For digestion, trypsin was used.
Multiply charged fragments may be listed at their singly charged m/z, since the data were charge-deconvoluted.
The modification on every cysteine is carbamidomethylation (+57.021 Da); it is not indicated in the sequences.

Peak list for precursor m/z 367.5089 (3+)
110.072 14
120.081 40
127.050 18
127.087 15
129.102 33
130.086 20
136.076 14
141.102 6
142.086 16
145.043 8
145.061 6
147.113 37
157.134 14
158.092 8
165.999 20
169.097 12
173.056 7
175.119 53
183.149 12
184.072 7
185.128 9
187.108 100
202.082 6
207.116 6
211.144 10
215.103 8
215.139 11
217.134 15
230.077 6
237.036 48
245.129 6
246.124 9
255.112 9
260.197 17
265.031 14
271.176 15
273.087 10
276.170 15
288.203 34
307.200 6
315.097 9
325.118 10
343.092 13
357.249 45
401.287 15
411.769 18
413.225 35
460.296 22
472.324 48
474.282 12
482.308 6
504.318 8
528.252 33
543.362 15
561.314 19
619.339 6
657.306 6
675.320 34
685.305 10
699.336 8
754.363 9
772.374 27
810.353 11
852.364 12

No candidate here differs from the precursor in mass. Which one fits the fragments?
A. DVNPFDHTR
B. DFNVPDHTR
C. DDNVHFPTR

The answer is A, DVNPFDHTR. Number of matched b and y ions: 8 for A, 5 for B and 2 for C.

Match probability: 0.99
Peaks accounted for: a2 187.108; y1 175.119; imm(F) 120.081; y3 413.225; y5 675.320; y4 528.252; y6 772.374; y2 276.170; imm(H) 110.072; y6-H2O 754.363; b2 215.103; y1-NH3 158.092; y3++ 207.116; y5-H2O 657.306